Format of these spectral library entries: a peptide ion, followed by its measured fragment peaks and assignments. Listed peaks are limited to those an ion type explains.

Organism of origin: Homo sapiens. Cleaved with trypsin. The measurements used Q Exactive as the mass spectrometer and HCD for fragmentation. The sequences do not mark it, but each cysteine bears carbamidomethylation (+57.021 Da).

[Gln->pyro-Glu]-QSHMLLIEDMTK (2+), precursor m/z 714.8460
(102.0552 3) = imm(E)
(104.0530 9) = imm(M)
(110.0713 28) = imm(H)
(129.1020 23) = y1-H2O
(130.0860 14) = y1-NH3
(147.1125 23) = y1
(199.1802 4) = internal LL-CO
(227.1750 5) = internal LL
(230.1494 7) = y2-H2O
(243.1335 3) = internal IE
(245.0766 4) = internal ED
(245.1315 3) = internal ML
(248.1602 25) = y2
(269.1062 4) = internal HM
(308.1347 19) = a3
(318.1191 11) = b3-H2O
(336.1294 100) = b3
(358.1588 7) = internal IED
(358.2150 4) = internal MLL
(376.1167 3) = internal EDM
(379.2001 21) = y3
(439.1745 25) = a4
(467.1695 74) = b4
(471.2448 5) = internal LIED
(494.2265 18) = y4
(552.2585 15) = a5
(580.2531 68) = b5
(605.2582 7) = y5-H2O
(615.8128 6) = y10++
(623.2686 24) = y5
(665.3411 6) = a6
(693.3364 47) = b6
(705.8367 3) = precursor-H2O++
(736.3521 36) = y6
(806.4214 14) = b7
(831.4251 3) = y7-H2O
(849.4358 48) = y7
(935.4638 6) = b8
(944.5070 3) = y8-H2O
(962.5195 44) = y8
(1050.4884 24) = b9
(1093.5610 26) = y9
Confidence: 99%

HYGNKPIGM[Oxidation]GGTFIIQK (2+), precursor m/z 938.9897
(110.0713 40) = imm(H)
(129.1020 33) = y1-H2O
(147.1125 16) = y1
(242.1496 18) = internal IQ
(257.1607 26) = y2-H2O
(258.1445 49) = y2-NH3
(273.1339 47) = a2
(275.1712 37) = y2
(301.1288 88) = b2
(340.1404 15) = b3-H2O
(388.2544 37) = y3
(463.2298 8) = internal YGNK
(472.1929 23) = b4
(501.3399 10) = y4
(600.2872 57) = b5
(606.2858 9) = b12-H2O++
(615.2899 13) = b12++
(648.4066 9) = y5
(679.8168 18) = b13-H2O++
(688.8228 30) = b13++
(736.3606 12) = b14-H2O++
(745.3640 37) = b14++
(788.9279 9) = y15++
(801.9070 10) = b15++
(810.4217 26) = b7
(838.4583 9) = y16-CH4SO++
(863.4944 9) = y8
(865.9344 11) = b16++
(870.4597 16) = y16++
(906.9879 100) = precursor-CH4SO++
(929.9801 13) = precursor-H2O++
(1003.5488 16) = y10-CH4SO
(1067.5435 18) = y10
(1213.6929 49) = y12-CH4SO
(1277.6896 46) = y12
(1376.6320 14) = b13
(1425.7240 22) = b14-CH4SO
(1489.7317 21) = b14
(1512.8488 17) = y15-CH4SO
(1538.8103 24) = b15-CH4SO
(1576.8596 17) = y15
(1602.8146 17) = b15
Confidence: 99%

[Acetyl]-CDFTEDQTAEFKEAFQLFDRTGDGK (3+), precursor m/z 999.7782
(120.0807 49) = imm(F)
(129.1020 21) = y1-H2O
(175.0533 30) = a1
(203.0481 100) = b1
(204.1340 27) = y2
(235.1073 19) = internal DF-CO
(249.1231 6) = internal FT
(263.1021 11) = internal DF
(318.0748 96) = b2
(346.1412 19) = internal DFT-H2O
(364.1495 16) = internal DFT
(437.1481 21) = a3
(465.1429 30) = b3
(477.2275 6) = y5
(493.1919 6) = internal DFTE
(548.1794 21) = b4-H2O
(566.1900 28) = b4
(633.3298 26) = y6
(677.2216 10) = b5-H2O
(677.8373 6) = y12++
(748.3565 15) = y7
(806.4056 9) = y14++
(845.0630 6) = y22+++
(879.9409 16) = y15++
(895.4237 28) = y8
(944.4637 13) = y16++
(979.9818 25) = y17++
(1008.5071 25) = y9
(1030.5040 31) = y18++
(1085.5323 8) = y19-H2O++
(1086.0228 31) = y19-NH3++
(1094.5328 27) = y19++
(1119.5435 7) = y10-NH3
(1136.5657 16) = y10
(1143.0408 8) = y20-H2O++
(1143.5380 14) = y20-NH3++
(1152.0479 48) = y20++
(1207.5641 18) = y21-H2O++
(1216.5687 48) = y21++
(1258.0872 10) = y22-H2O++
(1258.5883 17) = y22-NH3++
(1267.0927 62) = y22++
(1283.6362 16) = y11
(1332.1204 7) = y23-NH3++
(1340.6266 16) = y23++
(1354.6713 22) = y12
(1389.1299 9) = y24-H2O++
(1397.6056 6) = b23++
(1398.1376 33) = y24++
(1483.7119 20) = y13
(1611.8146 9) = y14
(1758.8804 8) = y15
Confidence: 99%

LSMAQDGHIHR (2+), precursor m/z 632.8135
(101.0711 8) = imm(Q)
(104.0530 74) = imm(M)
(110.0714 6) = imm(H)
(158.0920 5) = y1-NH3
(173.1285 29) = a2
(175.1187 100) = y1
(191.0845 16) = internal SM-CO
(201.1229 38) = b2
(219.0793 14) = internal SM
(290.1162 9) = internal SMA
(312.1773 61) = y2
(314.1524 44) = b3-H2O
(332.1634 16) = b3
(375.2047 6) = a4
(403.1990 7) = b4
(422.7090 5) = y7-H2O++
(423.2044 21) = y7-NH3++
(425.2615 25) = y3
(431.7165 8) = y7++
(458.2300 5) = y8-H2O++
(467.2347 42) = y8++
(532.7545 34) = y9++
(562.3211 18) = y4
(576.2723 57) = y10++
(619.3406 91) = y5
(734.3676 88) = y6
(840.3668 22) = b8
(845.4026 9) = y7-NH3
(862.4261 85) = y7
(916.4410 7) = y8-NH3
(933.4637 100) = y8
(953.4520 6) = b9
(1062.5198 5) = a10
(1064.5015 38) = y9
(1090.5068 6) = b10
(1151.5341 30) = y10
Confidence: 99%

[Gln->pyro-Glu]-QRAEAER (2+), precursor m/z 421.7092
(101.0712 9) = imm(Q)
(102.0552 32) = imm(E)
(112.0870 23) = imm(R-NH3)
(157.1080 12) = y1-H2O
(158.0921 27) = y1-NH3
(175.1187 100) = y1
(240.1449 11) = a2
(251.1136 19) = b2-NH3
(268.1400 29) = b2
(322.1511 16) = b3-NH3
(375.1978 40) = y3
(412.7029 7) = precursor-H2O++
(468.2190 28) = b4
(486.2284 7) = y4-H2O
(504.2396 23) = y4
(511.2605 10) = a5
(539.2568 34) = b5
(575.2761 67) = y5
(640.3027 26) = a6
(668.2979 48) = b6
Confidence: 99%

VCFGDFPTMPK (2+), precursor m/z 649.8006
(104.0528 4) = imm(M)
(120.0808 65) = imm(F)
(129.1021 29) = y1-H2O
(130.0862 8) = y1-NH3
(133.0428 15) = imm(C(cam))
(147.1124 15) = y1
(181.0967 5) = internal PT-H2O
(199.1074 7) = internal PT
(226.1546 12) = y2-H2O
(232.1113 32) = a2
(244.1653 70) = y2
(260.1060 75) = b2
(280.1111 39) = internal CF-CO
(308.1061 9) = internal CF
(312.1370 7) = internal PTM-H2O
(320.1236 11) = internal FGD
(330.1470 6) = internal PTM
(346.1761 4) = internal FPT
(365.1269 8) = internal CFG
(375.2054 15) = y3
(477.2148 7) = internal FPTM
(480.1535 9) = internal CFGD
(573.3055 51) = y5
(720.3751 50) = y6
(835.3993 11) = y7
(892.4213 68) = y8
(1039.4890 100) = y9
(1199.5226 9) = y10
Confidence: 99%